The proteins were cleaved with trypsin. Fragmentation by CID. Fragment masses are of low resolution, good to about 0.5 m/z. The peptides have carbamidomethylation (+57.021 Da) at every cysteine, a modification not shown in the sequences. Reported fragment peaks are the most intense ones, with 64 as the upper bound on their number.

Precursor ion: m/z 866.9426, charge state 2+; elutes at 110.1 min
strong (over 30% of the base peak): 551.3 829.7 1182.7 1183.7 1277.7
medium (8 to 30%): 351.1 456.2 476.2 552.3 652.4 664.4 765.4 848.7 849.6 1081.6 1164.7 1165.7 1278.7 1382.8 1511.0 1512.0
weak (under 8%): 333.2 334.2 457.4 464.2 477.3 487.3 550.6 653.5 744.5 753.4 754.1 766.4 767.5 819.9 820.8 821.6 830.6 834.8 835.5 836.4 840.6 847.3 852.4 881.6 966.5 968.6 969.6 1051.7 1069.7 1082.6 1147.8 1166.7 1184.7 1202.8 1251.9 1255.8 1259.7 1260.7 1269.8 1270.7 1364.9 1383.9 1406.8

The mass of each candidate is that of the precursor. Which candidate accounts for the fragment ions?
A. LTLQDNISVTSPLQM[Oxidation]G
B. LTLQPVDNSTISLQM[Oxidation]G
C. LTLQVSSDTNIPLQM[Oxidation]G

B. The counts of b and y ions that match are 8 for A, 19 for B and 7 for C.

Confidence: 99%
Fragment annotation:
351.1 y3
464.2 y4
551.3 y5
664.4 y6
765.4 y7
852.4 y8
966.5 y9
1081.6 y10
1277.7 y12
456.2 b4
652.4 b6
767.5 b7
881.6 b8
968.6 b9
1069.7 b10
1182.7 b11
1269.8 b12
1382.8 b13
1511.0 b14
333.2 y3-H2O
334.2 y3-NH3
835.5 y8-NH3
1259.7 y12-H2O
1164.7 b11-H2O
1165.7 b11-NH3
457.4 b4 isotope
552.3 y5 isotope
653.5 b6 isotope
766.4 y7 isotope
969.6 b9 isotope
1082.6 y10 isotope
1166.7 b11-NH3 isotope
1183.7 b11 isotope
1270.7 b12 isotope
1278.7 y12 isotope
1383.9 b13 isotope
1512.0 b14 isotope